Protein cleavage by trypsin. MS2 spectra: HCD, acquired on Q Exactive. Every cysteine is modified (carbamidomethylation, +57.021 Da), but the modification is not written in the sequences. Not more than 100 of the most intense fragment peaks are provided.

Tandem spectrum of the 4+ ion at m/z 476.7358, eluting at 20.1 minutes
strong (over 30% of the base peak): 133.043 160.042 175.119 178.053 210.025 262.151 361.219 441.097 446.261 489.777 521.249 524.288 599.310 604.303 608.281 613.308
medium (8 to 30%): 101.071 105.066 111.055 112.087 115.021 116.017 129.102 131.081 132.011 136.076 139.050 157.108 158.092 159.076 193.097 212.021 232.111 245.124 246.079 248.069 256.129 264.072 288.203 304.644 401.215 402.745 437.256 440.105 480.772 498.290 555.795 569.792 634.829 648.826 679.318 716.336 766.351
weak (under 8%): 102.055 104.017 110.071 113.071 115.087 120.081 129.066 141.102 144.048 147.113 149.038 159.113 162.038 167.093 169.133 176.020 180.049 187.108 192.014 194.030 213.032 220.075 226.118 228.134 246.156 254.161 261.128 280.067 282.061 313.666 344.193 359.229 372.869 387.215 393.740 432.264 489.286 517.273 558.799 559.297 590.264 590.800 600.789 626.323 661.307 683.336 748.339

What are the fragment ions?
- y1 +R, 175.119
- y2 +S, 262.151
- y3 +V, 361.219
- y4 +C, 521.249
- y4²⁺, 261.128
- y5 +S, 608.281
- y5²⁺, 304.644
- y6 +A, 679.318
- y7 +S, 766.351
- b2 +RP, 254.161
- b6²⁺, 359.229
- b7²⁺ +S, 402.745
- b8²⁺ +S, 446.261
- b9²⁺ +S, 489.777
- b10²⁺ +C, 569.792
- b11²⁺ +S, 613.308
- b12²⁺ +A, 648.826
- y1-H2O, 157.108
- y1-NH3, 158.092
- y2-NH3, 245.124
- y3-NH3, 344.193
- y5-H2O, 590.264
- y6-H2O, 661.307
- y7-H2O, 748.339
- b7-H2O²⁺, 393.740
- b8-H2O²⁺, 437.256
- b9-H2O²⁺, 480.772
- b11-H2O²⁺, 604.303
- b13-H2O²⁺, 683.336
- R-NH3 immonium, 112.087
- C(cam) immonium, 133.043

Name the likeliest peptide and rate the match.
- RPPRPLSSSCSASCVSR (99%)

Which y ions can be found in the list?
y1, y2, y3, y4, y5, y6 and y7.

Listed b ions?
b2, b6, b7, b8, b9, b10, b11 and b12.

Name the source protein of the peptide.
Receptor protein-tyrosine kinase (A0A1I8GUD0), residues 946 to 962; the same sequence is also encoded elsewhere (other genes: 3).